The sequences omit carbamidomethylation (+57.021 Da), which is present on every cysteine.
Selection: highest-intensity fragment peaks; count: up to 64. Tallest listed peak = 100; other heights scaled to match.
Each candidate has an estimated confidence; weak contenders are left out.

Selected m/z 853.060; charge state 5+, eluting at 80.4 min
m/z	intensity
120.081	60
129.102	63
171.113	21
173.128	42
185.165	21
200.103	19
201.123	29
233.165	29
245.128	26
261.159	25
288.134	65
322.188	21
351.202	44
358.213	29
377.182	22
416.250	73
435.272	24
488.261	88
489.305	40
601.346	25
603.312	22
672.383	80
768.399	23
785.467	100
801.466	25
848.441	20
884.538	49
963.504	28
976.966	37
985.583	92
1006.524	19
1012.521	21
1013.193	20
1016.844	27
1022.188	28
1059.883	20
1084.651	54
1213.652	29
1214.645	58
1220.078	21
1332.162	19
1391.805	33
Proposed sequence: GTFAQLSELHCDKLHVDPENFKLLGNVLVTVLAIHFGK at M+1
Confidence in the match: fairly confident, 85%
Not ruled out: nothing close
Modifications: only the fixed ones | Bonds covered: 10 of 37 | Observed mass: 4260.264 Da (M+1 peak) | Residues whose order the peaks leave open: G1-A4, Q5-F21, K22-L28, F36-K38
Assignments:
- 785.47: y7
- 985.58: y9
- 488.26: y4
- 672.38: y6
- 288.13: b3-H2O
- 129.10: y1-H2O
- 120.08: immonium F
- 1084.65: y10
- 884.54: y8
- 351.20: y3
- 173.13: LS-CO internal
- 201.12: LS internal
- 601.35: y5
- 435.27: LAIH internal
- 377.18: b4
- 322.19: AIH internal
- 171.11: LG internal
- 1220.08: b21 2+
- 200.10: AQ internal

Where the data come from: Species: Homo sapiens. The proteins underwent trypsin digestion. Ions fragmented via HCD.